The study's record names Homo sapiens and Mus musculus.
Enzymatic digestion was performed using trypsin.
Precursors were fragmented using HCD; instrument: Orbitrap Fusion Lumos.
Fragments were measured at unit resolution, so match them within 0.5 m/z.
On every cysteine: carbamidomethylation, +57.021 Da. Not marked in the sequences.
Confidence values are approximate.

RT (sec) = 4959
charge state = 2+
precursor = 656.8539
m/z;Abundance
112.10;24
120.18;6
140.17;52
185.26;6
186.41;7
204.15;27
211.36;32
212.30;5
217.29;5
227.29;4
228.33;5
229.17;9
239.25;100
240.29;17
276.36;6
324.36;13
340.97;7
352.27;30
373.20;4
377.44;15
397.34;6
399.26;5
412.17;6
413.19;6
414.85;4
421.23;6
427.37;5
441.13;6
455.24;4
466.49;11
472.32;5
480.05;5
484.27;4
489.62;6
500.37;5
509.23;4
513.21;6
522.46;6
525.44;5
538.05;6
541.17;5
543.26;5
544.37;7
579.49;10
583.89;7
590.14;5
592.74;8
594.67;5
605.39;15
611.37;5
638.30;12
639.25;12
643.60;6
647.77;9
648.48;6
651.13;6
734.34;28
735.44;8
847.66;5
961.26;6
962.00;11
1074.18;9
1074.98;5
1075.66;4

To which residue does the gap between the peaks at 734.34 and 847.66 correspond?
Measured gap 113.32 versus residue mass 113.08: a match to leucine or isoleucine (L/I).

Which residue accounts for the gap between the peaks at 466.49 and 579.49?
The gap comes to 113.00. The residue that fits is leucine or isoleucine (L/I), residue mass 113.08.

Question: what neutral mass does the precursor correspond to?
1311.693 Da, obtained as 2 × (m/z − 1.00728).

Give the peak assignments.
112.10 a1, 140.17 b1, 211.36 a2, 239.25 b2, 276.36 y2, 324.36 a3, 352.27 b3, 377.44 y3, 466.49 b4, 538.05 y9²⁺, 579.49 b5, 605.39 y5, 647.77 p-H2O²⁺, 734.34 y6, 735.44 y6 iso1, 847.66 y7

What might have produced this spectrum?
[+42.0106]-PVINIEDLTEK
Match confidence: 0.99

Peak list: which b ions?
b1, b2, b3, b4 and b5.